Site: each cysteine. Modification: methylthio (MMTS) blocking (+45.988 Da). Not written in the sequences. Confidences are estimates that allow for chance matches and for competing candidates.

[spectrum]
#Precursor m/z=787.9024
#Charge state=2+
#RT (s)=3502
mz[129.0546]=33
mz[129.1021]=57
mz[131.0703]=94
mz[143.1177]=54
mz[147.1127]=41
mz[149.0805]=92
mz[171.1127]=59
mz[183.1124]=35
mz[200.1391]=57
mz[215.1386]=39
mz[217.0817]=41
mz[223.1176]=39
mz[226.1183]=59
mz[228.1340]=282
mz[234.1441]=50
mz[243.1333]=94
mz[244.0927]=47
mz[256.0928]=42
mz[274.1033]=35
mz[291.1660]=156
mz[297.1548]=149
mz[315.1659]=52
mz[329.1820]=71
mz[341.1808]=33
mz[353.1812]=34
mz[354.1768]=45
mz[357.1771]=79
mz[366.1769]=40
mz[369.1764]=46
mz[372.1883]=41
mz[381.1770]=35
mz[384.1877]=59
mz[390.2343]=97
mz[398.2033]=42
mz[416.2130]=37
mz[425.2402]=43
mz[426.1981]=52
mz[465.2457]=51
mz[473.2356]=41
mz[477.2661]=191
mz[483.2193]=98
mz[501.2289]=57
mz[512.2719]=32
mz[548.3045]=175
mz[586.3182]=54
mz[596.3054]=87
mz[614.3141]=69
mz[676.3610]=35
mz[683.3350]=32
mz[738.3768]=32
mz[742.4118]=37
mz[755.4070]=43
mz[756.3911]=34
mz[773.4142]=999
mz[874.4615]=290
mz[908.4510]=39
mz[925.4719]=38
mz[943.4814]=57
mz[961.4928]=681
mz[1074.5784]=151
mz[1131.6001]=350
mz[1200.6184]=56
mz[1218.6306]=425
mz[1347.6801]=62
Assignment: GGLESGLSTPQASVGSK 99%
Modified residues: none
Chemical formula: C65H111N19O26
Calculated mass: 1573.7948 Da
Error: -2.9 ppm
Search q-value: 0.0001
Observed mass: 1573.790 Da
Order taken from the database: G1-L3
Assigned peaks: 773.4142 [y8] | 961.4928 [y10] | 1218.6306 [y13] | 1131.6001 [y12] | 874.4615 [y9] | 228.1340 [b3] | 477.2661 [y5] | 548.3045 [y6] | 291.1660 [y3] | 1074.5784 [y11] | 297.1548 [int. PQA] | 483.2193 [b6-H2O] | 390.2343 [y4] | 243.1333 [int. LE] | 596.3054 [b7-H2O] | 357.1771 [b4] | 329.1820 [a4] | 614.3141 [b7] | 1347.6801 [y14] | 384.1877 [int. PQAS] | 226.1183 [int. PQ] | 171.1127 [int. GL] | 943.4814 [y10-H2O] | 129.1021 [y1-H2O] | 501.2289 [b6] | 200.1391 [a3] | 1200.6184 [y13-H2O] | 143.1177 [int. GL-CO] | 586.3182 [a7] | 426.1981 [b5-H2O] | 315.1659 [int. ASVG] | 234.1441 [y2] | 755.4070 [y8-H2O] | 398.2033 [int. TPQA] | 256.0928 [int. ESG-H2O] | 473.2356 [a6] | 217.0817 [int. ES] | 147.1127 [y1] | 215.1386 [int. LE-CO] | 676.3610 [y7] | 274.1033 [int. ESG] | 756.3911 [y8-NH3] | 683.3350 [b8-H2O]

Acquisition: The origin of the sample is Marchantia polymorpha. Protease used: trypsin. For these measurements the instrument was Orbitrap Exploris 480 and fragmentation was done by HCD.